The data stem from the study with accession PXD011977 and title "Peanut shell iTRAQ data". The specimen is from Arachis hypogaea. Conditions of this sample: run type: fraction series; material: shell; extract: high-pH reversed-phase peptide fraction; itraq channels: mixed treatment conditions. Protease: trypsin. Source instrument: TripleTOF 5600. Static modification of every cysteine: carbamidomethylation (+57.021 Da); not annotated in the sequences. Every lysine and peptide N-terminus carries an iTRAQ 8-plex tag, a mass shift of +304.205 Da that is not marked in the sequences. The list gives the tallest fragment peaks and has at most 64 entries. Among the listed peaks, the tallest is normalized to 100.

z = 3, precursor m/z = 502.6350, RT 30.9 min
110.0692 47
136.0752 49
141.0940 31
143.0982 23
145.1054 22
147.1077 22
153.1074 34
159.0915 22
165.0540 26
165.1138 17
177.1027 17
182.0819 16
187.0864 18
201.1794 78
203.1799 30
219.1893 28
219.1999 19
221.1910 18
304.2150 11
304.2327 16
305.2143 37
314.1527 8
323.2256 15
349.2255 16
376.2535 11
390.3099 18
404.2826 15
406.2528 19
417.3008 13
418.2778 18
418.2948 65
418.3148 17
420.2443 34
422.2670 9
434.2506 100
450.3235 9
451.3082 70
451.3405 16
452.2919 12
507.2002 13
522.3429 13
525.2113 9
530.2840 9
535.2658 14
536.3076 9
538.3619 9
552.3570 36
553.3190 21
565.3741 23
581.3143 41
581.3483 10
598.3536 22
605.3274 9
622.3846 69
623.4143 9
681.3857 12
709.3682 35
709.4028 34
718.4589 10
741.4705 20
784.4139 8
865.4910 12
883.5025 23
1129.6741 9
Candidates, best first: {"LFGFNATK": "98%"}
PTMs: only the fixed ones; Elemental formula: C57[13C]14H112N16[15N]2O17; Calculated monoisotopic mass: 1504.8863 Da; Mass error: -2.1 ppm; Matched intensity: 24%; Cleavages seen: 5 of 7
Fragment ions: [(552.3570, "y2 +TK"), (623.4143, "y3 +A"), (418.2948, "b1 +L"), (565.3741, "b2 +F"), (622.3846, "b3 +G"), (883.5025, "b5 +FN"), (434.2506, "y5-NH3^2+"), (865.4910, "b5-H2O"), (305.2143, "intact tag")]